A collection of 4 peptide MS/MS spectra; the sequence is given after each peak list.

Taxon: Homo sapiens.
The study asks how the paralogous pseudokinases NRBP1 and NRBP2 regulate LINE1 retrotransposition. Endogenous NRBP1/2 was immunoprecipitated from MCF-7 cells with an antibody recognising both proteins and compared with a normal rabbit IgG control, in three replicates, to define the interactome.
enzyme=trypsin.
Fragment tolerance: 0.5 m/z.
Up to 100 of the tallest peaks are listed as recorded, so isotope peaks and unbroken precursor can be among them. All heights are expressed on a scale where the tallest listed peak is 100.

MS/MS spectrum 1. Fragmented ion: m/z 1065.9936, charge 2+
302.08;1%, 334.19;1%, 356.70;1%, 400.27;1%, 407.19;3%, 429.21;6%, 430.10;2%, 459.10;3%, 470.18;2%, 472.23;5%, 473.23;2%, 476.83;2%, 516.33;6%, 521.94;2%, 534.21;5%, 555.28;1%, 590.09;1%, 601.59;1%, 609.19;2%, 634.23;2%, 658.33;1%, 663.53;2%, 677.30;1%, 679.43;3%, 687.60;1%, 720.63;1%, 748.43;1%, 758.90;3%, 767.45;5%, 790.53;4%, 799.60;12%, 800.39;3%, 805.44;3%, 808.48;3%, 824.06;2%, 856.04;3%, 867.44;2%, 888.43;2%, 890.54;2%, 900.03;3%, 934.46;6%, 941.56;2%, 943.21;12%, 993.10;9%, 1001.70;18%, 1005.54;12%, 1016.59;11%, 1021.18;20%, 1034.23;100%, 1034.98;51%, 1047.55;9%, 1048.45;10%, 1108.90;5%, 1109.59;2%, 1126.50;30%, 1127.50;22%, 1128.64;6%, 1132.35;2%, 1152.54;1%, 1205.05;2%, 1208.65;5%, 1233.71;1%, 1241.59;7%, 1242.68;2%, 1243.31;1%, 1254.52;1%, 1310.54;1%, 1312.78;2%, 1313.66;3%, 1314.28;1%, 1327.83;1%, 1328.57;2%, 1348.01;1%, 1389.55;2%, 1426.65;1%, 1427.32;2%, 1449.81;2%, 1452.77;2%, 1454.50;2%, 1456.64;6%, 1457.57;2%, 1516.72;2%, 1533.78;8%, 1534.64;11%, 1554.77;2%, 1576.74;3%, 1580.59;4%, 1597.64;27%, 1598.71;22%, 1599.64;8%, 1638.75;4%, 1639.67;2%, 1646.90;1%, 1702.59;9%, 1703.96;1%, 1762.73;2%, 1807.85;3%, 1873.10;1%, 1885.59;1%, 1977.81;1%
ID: M(ox)VSSLPSTADPSHQTM(ox)PANK, firm, 99%
Theoretical neutral mass: 2129.9722 Da | Protein match: SPATS2-like protein (SPATS2L, Q9NUQ6) | Stretches of unproven order: M1-V2, P6-A9, P11-H13, T15-M16, P17-K20
Peak labels:
429.21 → y4
430.10 → y4 isotope
516.33 → b5-H2O
534.21 → b5
799.60 → y15 2+
805.44 → y7
856.04 → y16 2+
943.21 → y18 2+
1005.54 → b10
1109.59 → y10-NH3
1126.50 → y10
1127.50 → y10 isotope
1241.59 → y11
1242.68 → y11 isotope
1454.50 → b14
1580.59 → y15-NH3
1597.64 → y15
1598.71 → y15 isotope
1702.59 → b16

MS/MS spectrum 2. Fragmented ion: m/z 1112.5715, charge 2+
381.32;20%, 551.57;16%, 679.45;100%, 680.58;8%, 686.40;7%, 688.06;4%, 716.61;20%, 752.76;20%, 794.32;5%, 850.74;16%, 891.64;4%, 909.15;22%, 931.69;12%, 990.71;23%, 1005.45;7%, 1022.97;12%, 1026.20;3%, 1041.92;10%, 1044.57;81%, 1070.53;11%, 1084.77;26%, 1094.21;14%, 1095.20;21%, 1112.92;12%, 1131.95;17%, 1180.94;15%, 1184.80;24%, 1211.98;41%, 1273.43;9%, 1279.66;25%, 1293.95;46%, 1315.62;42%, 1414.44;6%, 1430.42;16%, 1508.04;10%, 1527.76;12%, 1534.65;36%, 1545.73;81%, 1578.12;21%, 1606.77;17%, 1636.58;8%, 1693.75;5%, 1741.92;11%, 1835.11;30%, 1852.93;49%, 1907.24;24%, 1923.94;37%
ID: DLQESISSAISALDDPPLAGPK, good, 90%
Theoretical neutral mass: 2223.1271 Da | Protein match: Proline-rich protein 12 (PRR12, Q9ULL5) | Stretches of unproven order: D1-I6, S7-A9, S11-L13, P16-L18, G20-K22
Peak labels:
679.45 → y7
680.58 → y7 isotope
686.40 → b6
794.32 → y8
891.64 → y9-H2O
1005.45 → y10-NH3
1044.57 → b10
1293.95 → y13
1315.62 → b13
1527.76 → b15-H2O
1545.73 → b15
1852.93 → b18
1923.94 → b19

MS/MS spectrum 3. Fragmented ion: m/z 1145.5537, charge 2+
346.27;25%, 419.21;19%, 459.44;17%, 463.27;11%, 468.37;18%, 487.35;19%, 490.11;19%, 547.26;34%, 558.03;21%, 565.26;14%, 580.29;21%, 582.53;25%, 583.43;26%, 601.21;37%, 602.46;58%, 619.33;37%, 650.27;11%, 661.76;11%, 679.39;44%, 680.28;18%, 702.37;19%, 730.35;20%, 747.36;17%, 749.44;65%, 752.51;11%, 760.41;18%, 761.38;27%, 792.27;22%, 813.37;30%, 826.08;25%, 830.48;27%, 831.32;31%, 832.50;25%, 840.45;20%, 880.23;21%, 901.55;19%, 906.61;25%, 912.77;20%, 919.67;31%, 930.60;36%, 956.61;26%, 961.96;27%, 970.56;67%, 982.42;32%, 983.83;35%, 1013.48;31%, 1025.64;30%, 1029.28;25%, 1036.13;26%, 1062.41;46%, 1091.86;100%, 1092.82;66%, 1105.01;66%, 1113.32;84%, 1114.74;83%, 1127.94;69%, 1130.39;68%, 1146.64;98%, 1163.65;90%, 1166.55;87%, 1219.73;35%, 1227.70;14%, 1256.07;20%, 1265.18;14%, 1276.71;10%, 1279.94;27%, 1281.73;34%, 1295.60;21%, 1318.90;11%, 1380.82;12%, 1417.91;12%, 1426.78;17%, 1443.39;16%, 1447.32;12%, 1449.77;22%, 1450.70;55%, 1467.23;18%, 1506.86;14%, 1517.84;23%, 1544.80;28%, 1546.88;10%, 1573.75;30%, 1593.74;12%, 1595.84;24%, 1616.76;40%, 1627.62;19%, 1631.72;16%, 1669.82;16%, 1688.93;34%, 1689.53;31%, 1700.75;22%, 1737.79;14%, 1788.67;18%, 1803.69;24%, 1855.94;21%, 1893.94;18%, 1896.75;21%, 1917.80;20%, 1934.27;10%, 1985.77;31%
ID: GYLTDLNSM(ox)IPTHGGDINDIK, good, 90%
Theoretical neutral mass: 2289.0947 Da | Protein match: Pre-mRNA-processing factor 6 (PRPF6, O94906) | Stretches of unproven order: G1-T4, D5-L6, N7-S8, P11-H13, I17-K21
Peak labels:
602.46 → y5
749.44 → a7
760.41 → b7-NH3
831.32 → y8
1166.55 → y11
1279.94 → y12
1426.78 → y13
1573.75 → b15
1627.62 → y15
1688.93 → b16
1855.94 → y17

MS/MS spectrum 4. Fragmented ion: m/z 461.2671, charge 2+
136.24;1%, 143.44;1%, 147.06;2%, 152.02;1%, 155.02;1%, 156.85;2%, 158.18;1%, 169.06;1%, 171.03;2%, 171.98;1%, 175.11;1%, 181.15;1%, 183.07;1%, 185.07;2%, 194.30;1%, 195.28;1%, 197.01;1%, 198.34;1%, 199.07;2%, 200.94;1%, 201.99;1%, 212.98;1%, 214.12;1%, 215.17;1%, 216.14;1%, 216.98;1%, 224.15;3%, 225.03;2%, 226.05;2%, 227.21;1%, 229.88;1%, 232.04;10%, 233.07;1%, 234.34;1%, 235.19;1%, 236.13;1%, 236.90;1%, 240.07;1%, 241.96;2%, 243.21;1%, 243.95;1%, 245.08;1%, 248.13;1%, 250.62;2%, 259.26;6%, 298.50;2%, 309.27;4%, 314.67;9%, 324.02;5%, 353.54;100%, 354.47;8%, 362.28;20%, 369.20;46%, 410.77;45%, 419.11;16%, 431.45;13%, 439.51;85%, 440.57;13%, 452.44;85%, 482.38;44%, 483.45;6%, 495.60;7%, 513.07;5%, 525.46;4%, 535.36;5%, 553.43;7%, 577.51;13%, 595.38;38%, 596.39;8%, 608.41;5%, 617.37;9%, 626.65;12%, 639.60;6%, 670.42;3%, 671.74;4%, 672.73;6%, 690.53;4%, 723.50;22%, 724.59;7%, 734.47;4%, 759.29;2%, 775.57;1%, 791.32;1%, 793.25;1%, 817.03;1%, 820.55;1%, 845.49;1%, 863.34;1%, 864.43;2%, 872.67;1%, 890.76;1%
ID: TPQLIHGR, firm, 99%
Theoretical neutral mass: 920.5192 Da | Protein match: Ubiquitin carboxyl-terminal hydrolase 32 (USP32, Q8NFA0) | Stretches of unproven order: G7-R8
Peak labels:
199.07 → b2
232.04 → y2
298.50 → y5 2+
309.27 → b3-H2O
362.28 → y6 2+
369.20 → y3
410.77 → y7 2+
452.44 → p-H2O 2+
482.38 → y4
483.45 → y4 isotope
525.46 → a5
535.36 → b5-H2O
553.43 → b5
577.51 → y5-H2O
595.38 → y5
596.39 → y5 isotope
690.53 → b6
723.50 → y6
724.59 → y6 isotope